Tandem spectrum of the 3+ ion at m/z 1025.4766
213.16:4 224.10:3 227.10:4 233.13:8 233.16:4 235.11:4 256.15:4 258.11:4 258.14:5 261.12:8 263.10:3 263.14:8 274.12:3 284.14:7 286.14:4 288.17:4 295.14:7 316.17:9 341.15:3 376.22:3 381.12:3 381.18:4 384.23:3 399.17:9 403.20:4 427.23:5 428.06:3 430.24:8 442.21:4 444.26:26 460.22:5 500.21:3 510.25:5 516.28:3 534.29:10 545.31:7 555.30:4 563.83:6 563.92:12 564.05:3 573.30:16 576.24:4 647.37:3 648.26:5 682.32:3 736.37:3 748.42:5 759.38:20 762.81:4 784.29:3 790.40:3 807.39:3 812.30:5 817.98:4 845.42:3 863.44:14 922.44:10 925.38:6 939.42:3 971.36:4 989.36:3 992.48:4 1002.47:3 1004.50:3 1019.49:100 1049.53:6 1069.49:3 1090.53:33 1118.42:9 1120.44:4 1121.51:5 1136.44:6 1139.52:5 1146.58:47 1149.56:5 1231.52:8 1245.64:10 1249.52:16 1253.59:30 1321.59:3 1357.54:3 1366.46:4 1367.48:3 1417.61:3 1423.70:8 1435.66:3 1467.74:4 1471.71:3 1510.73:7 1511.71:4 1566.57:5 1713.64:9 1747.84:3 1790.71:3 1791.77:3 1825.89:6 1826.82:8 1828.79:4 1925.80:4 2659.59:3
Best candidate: EAGTSYGC[Carbamidomethyl]YFIPAFSGLYAPYWEPTAR, probability 0.99
Mods: carbamidomethylation on C8
Calculated monoisotopic mass: 3073.3956 Da
Intensity explained: 52%
Bonds covered: 14 of 26
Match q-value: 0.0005
Residues whose order the peaks leave open: E1-G3, T4-Y9, P12-A13, G16-L17, P24-R27
Assignments:
ion	m/z
y4	444.26
y5	573.30
y6	759.38
y7	922.44
y8	1019.49
y8^2	510.25
y9	1090.53
y10	1253.59
y12	1423.70
y13	1510.73
y16	1825.89
b3	258.11
b9	989.36
b10	1136.44
b11	1249.52
b13	1417.61
y4-NH3	427.23
y8-NH3	1002.47
b4-H2O	341.15
b7-H2O	648.26
b9-H2O	971.36
b10-H2O	1118.42
b11-H2O	1231.52
internal-EP	227.10
internal-PY-CO	233.13
internal-FS	235.11
internal-SGL	258.14
internal-PY	261.12
internal-PAF	316.17
internal-YGC[Carbamidomethyl]	381.12
internal-PAFS	403.20
internal-PAFSG	460.22
internal-PYWE	576.24

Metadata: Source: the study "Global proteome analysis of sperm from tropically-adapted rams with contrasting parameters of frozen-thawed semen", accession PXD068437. Species of origin: Ovis aries. Washed sperm lysed in urea buffer, acetone-precipitated, reduced with DTT, alkylated with iodoacetamide, trypsin digested, C18 desalted; nano-UHPLC C18 with 170 min gradient, Q Exactive Plus, positive-mode DDA top-20 HCD, technical duplicates. Sample details: strain: hair sheep. enzyme=trypsin. For these measurements the instrument was Q Exactive Plus.